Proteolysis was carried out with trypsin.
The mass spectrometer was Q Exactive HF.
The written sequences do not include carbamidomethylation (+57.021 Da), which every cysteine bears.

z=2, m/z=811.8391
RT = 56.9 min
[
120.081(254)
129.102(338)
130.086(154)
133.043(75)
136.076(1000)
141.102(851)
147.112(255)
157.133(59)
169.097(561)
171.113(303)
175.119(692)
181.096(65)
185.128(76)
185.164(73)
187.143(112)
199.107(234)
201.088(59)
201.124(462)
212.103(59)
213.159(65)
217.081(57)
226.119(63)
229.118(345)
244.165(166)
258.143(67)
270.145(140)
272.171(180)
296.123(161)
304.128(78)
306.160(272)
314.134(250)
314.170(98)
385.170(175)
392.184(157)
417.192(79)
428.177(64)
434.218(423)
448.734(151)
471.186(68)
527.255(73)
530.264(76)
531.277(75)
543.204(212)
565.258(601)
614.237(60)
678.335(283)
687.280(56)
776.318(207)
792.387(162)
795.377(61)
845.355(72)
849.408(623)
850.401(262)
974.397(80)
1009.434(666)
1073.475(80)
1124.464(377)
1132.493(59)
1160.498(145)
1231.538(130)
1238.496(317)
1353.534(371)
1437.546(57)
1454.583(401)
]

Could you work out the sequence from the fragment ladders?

The precursor at m/z 811.8391 with charge 2+ has a neutral mass of 1621.664 Da.

Beginning at water plus a proton (19.018), read the y ions from the C-terminus:
y1 175.119: +156.101 = R
y2 306.160: +131.041 = M
y3 434.218: +128.058 = Q
y4 565.258: +131.040 = M
y6 792.387: +227.129 = a mass that would fit A + R, or L/I + N, or Q + V
y7 849.408: +57.021 = G
y8 1009.434: +160.026 = C(+57.02)
y9 1124.464: +115.030 = D
y10 1238.496: +114.032 = N
y11 1353.534: +115.038 = D
y12 1454.583: +101.049 = T
Whole peptide (MH+) minus the last y ion: 168.09 = a mass that would fit A + P

b series, read from the N-terminus, starting from a proton (1.007):
b2 169.097: +168.090 = a mass that would fit A + P
b3 270.145: +101.048 = T
b4 385.170: +115.025 = D
b6 614.237: +229.067 = a mass that would fit D + N

Putting the steps together: {168.090}TDNDCG{227.129}MQMR. This is not a full sequence.

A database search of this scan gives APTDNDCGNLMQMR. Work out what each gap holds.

AP weighs 168.090, for the gap of 168.090.
NL weighs 227.127, for the gap of 227.129.
Its calculated mass is 1621.665 Da, and the precursor gives 1621.664.

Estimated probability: 99%
What each peak is: 175.12 [y1+ +R], 306.16 [y2+ +M], 434.22 [y3+ +Q], 565.26 [y4+ +M], 792.39 [y6+ +NL], 849.41 [y7+ +G], 1009.43 [y8+ +C], 1124.46 [y9+ +D], 1238.50 [y10+ +N], 1353.53 [y11+ +D], 1454.58 [y12+ +T], 776.32 [y13++ +P], 169.10 [b2+ +AP], 270.15 [b3+ +T], 385.17 [b4+ +D], 614.24 [b6+ +ND], 417.19 [y3-NH3+], 1437.55 [y12-NH3+], 141.10 [a2+], 171.11 [int PT-CO], 181.10 [int PT-H2O], 199.11 [int PT], 217.08 [int TD], 296.12 [int PTD-H2O], 314.13 [int PTD], 428.18 [int PTDN], 543.20 [int PTDND], 133.04 [Imm-C(cam)]